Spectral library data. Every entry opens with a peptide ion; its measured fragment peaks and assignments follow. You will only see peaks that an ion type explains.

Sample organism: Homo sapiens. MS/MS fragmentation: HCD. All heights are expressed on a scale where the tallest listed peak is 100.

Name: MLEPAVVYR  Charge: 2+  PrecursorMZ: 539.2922
136.076 | 4 [immonium Y]; 141.103 | 5 [internal-PA-CO]; 143.118 | 8 [internal-AV-CO]; 158.092 | 2 [y1-NH3]; 169.097 | 8 [internal-PA]; 171.114 | 2 [internal-AV]; 175.119 | 11 [y1]; 215.140 | 2 [internal-LE-CO]; 217.137 | 97 [a2]; 235.145 | 1 [internal-VY-CO];
243.134 | 5 [internal-LE]; 245.132 | 28 [b2]; 263.139 | 2 [internal-VY]; 268.166 | 8 [internal-PAV]; 321.157 | 4 [y2-NH3]; 338.183 | 11 [y2]; 352.709 | 6 [y6++]; 367.235 | 4 [internal-PAVV]; 374.175 | 8 [b3]; 420.226 | 3 [y3-NH3];
437.252 | 21 [y3]; 530.298 | 2 [internal-PAVVY]; 536.321 | 12 [y4]; 607.357 | 15 [y5]; 687.384 | 3 [y6-NH3]; 704.410 | 100 [y6]; 815.440 | 5 [y7-H2O]; 833.453 | 22 [y7]; 946.537 | 5 [y8]
Confidence: 99%

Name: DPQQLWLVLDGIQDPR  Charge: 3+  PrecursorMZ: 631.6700
143.119 | 3 [internal-GI-CO]; 159.092 | 5 [immonium W]; 171.114 | 2 [internal-GI]; 175.120 | 8 [y1]; 185.166 | 5 [internal-LV-CO]; 201.125 | 1 [internal-LD-CO]; 213.161 | 4 [internal-LV]; 226.120 | 3 [internal-PQ]; 229.120 | 5 [internal-LD]; 254.162 | 1 [y2-H2O];
255.147 | 4 [y2-NH3]; 272.173 | 100 [y2]; 286.142 | 4 [internal-LDG]; 300.173 | 2 [internal-LW]; 328.187 | 3 [internal-VLD]; 341.147 | 1 [b3]; 354.180 | 9 [internal-PQQ]; 387.201 | 3 [y3]; 457.241 | 2 [y8++]; 467.265 | 8 [internal-PQQL];
469.207 | 9 [b4]; 515.260 | 16 [y4]; 554.293 | 1 [a5]; 564.284 | 1 [b5-H2O]; 582.291 | 20 [b5]; 628.344 | 6 [y5]; 653.349 | 4 [internal-PQQLW]; 685.367 | 30 [y6]; 740.376 | 3 [a6]; 768.369 | 28 [b6];
782.380 | 3 [y7-H2O]; 800.394 | 41 [y7]; 864.432 | 3 [b7-NH3]; 881.457 | 33 [b7]; 895.472 | 4 [y8-H2O]; 913.479 | 24 [y8]; 963.494 | 1 [b8-NH3]; 980.529 | 18 [b8]; 994.532 | 1 [y9-H2O]; 1012.554 | 4 [y9]
Confidence: 99%

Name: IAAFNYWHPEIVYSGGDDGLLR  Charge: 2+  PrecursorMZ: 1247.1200
175.120 | 6 [y1]; 256.166 | 2 [b3]; 288.204 | 2 [y2]; 425.185 | 2 [internal-FNY]; 458.309 | 34 [y4]; 487.212 | 2 [internal-YWH]; 500.253 | 2 [b5-NH3]; 573.337 | 21 [y5]; 663.317 | 5 [b6-NH3]; 680.351 | 5 [b6];
802.409 | 6 [y8]; 805.407 | 6 [y15-H2O++]; 814.414 | 6 [y15++]; 848.419 | 2 [b7-H2O]; 849.399 | 5 [b7-NH3]; 866.414 | 9 [b7]; 889.437 | 11 [y9]; 907.461 | 2 [y16++]; 975.491 | 15 [a8]; 986.467 | 5 [b8-NH3];
988.985 | 5 [y17++]; 1003.480 | 47 [b8]; 1046.006 | 6 [y18++]; 1052.505 | 16 [y10]; 1151.571 | 14 [y11]; 1155.065 | 3 [y20++]; 1155.559 | 6 [y20++ M+1]; 1229.583 | 2 [b10]; 1238.117 | 5 [parent-H2O++]; 1238.617 | 14 [parent-NH3++];
1264.664 | 6 [y12]; 1342.675 | 4 [b11]; 1441.736 | 4 [b12]; 1442.747 | 5 [b12 M+1]; 1472.751 | 2 [y14-H2O]; 1490.752 | 100 [y14]; 1627.814 | 23 [y15]; 1813.896 | 7 [y16]; 2035.914 | 5 [b18]
Confidence: 99%

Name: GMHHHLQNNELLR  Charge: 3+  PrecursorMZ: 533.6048
110.072 | 55 [immonium H]; 158.092 | 12 [y1-NH3]; 175.119 | 80 [y1]; 251.150 | 7 [internal-HL]; 271.176 | 14 [y2-NH3]; 275.124 | 21 [internal-HH]; 288.203 | 75 [y2]; 358.138 | 9 [internal-NNE]; 401.287 | 100 [y3]; 512.321 | 18 [y4-H2O];
530.331 | 42 [y4]; 560.293 | 8 [y9-NH3++]; 568.817 | 16 [y9++]; 600.249 | 9 [b5]; 627.342 | 11 [y5-NH3]; 637.340 | 16 [y10++]; 644.375 | 31 [y5]; 741.392 | 19 [y6-NH3]; 758.418 | 45 [y6]; 869.447 | 24 [y7-NH3];
886.475 | 35 [y7]; 982.529 | 8 [y8-NH3]; 999.557 | 28 [y8]; 1136.616 | 11 [y9]
Confidence: 99%

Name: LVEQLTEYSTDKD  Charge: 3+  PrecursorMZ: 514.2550
136.077 | 100 [immonium Y]; 185.166 | 53 [a2]; 213.161 | 27 [b2]; 223.109 | 4 [internal-YS-CO]; 229.120 | 5 [internal-VE]; 231.099 | 11 [y4-NH3++]; 240.100 | 22 [internal-EQ-H2O]; 244.131 | 19 [y2-H2O]; 245.114 | 4 [y2-NH3]; 251.103 | 4 [internal-YS];
258.110 | 23 [internal-EQ]; 262.141 | 33 [y2]; 325.187 | 13 [internal-QLT-H2O]; 327.169 | 5 [internal-TDK-H2O]; 342.204 | 10 [b3]; 343.201 | 5 [internal-QLT]; 345.179 | 4 [internal-TDK]; 353.183 | 9 [internal-EQL-H2O]; 357.179 | 12 [internal-VEQ]; 371.196 | 10 [internal-EQL];
377.168 | 21 [y3]; 432.210 | 4 [internal-STDK]; 470.262 | 27 [b4]; 478.217 | 29 [y4]; 547.237 | 8 [y5-H2O]; 555.351 | 4 [a5]; 565.250 | 74 [y5]; 583.351 | 12 [b5]; 666.385 | 9 [b6-H2O]; 710.303 | 4 [y6-H2O];
728.315 | 41 [y6]; 795.430 | 8 [b7-H2O]; 839.346 | 10 [y7-H2O]; 857.359 | 19 [y7]; 958.401 | 10 [y8]
Confidence: 99%

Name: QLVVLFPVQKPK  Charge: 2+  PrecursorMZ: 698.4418
120.081 | 26 [immonium F]; 129.103 | 32 [y1-H2O]; 147.113 | 6 [y1]; 169.134 | 17 [internal-PV-CO]; 185.165 | 4 [internal-LV-CO]; 197.128 | 27 [internal-PV]; 213.159 | 9 [internal-LV]; 214.155 | 46 [a2]; 224.139 | 17 [b2-H2O]; 225.123 | 5 [b2-NH3];
226.155 | 6 [y2-H2O]; 242.150 | 48 [b2]; 244.165 | 27 [y2]; 257.161 | 20 [internal-QK]; 312.230 | 4 [internal-LVV]; 313.227 | 5 [a3]; 323.207 | 15 [b3-H2O]; 324.191 | 21 [b3-NH3]; 325.189 | 32 [internal-PVQ]; 341.219 | 45 [b3];
348.723 | 8 [y6++]; 372.262 | 7 [y3]; 422.274 | 10 [b4-H2O]; 423.258 | 32 [b4-NH3]; 440.286 | 7 [b4]; 453.281 | 39 [internal-PVQK]; 500.320 | 7 [y4]; 535.362 | 6 [b5-H2O]; 536.350 | 9 [b5-NH3]; 682.430 | 6 [b6-H2O];
689.433 | 21 [parent-H2O++]; 689.930 | 33 [parent-NH3++]; 696.441 | 100 [y6]; 843.512 | 57 [y7]; 956.590 | 58 [y8]; 1055.666 | 48 [y9]
Confidence: 99%